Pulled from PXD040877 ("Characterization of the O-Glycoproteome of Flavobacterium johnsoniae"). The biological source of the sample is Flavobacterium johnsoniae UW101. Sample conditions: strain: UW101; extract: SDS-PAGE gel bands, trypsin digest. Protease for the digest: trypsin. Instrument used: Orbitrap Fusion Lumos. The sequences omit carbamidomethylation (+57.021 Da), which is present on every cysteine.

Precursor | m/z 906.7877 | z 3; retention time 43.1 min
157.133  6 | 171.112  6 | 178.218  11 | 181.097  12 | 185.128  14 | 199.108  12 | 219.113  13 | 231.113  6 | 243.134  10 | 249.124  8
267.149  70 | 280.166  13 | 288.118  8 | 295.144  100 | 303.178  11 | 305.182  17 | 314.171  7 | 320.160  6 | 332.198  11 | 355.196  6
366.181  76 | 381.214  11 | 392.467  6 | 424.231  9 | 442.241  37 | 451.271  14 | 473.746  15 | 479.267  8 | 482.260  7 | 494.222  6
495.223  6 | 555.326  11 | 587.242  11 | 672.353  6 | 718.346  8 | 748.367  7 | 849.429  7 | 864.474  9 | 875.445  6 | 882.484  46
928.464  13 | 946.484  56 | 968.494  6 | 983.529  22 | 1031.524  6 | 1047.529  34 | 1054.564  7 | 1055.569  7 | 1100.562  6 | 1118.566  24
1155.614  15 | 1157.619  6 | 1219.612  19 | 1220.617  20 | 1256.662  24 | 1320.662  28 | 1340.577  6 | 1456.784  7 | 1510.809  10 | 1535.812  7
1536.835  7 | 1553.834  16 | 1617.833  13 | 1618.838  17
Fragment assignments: y3 at 305.182, y4 at 442.241, y5 at 555.326, y7 at 849.429, y8 at 946.484, y8^2 at 473.746, y9 at 1047.529, y10 at 1118.566, y11 at 1219.612, y12 at 1320.662, y15 at 1617.833, b2 at 295.144, b3 at 366.181, b4 at 479.267, y4-H2O at 424.231, y8-CH4SO at 882.484, y8-H2O at 928.464, y9-CH4SO at 983.529, y10-CH4SO at 1054.564, y10-H2O at 1100.562, y11-CH4SO at 1155.614, y12-CH4SO at 1256.662, y14-CH4SO at 1456.784, y15-CH4SO at 1553.834, b7-H2O at 748.367, a2 at 267.149, a4 at 451.271, internal AL-CO at 157.133, internal PT-CO at 171.112, internal PT-H2O at 181.097, internal AL at 185.128, internal PT at 199.108, internal FA at 219.113, internal TF-H2O at 231.113, internal LE at 243.134, internal TF at 249.124, internal EGT at 288.118, internal ALE at 314.171, internal FAL at 332.198, y10-CH4SO iso1 at 1055.569, y11 iso1 at 1220.617, y15 iso1 at 1618.838
Sequence: FFALEGTFTSPTVTTATPFM[Oxidation]IHTGK, confident
Elemental formula: C126H188N28O37S
Monoisotopic mass: 2717.3411 Da
Mass error: +0.1 ppm
Share of listed intensity explained: 83%
Source protein: Hypothetical lipoprotein (Fjoh_5006, A5F9W8)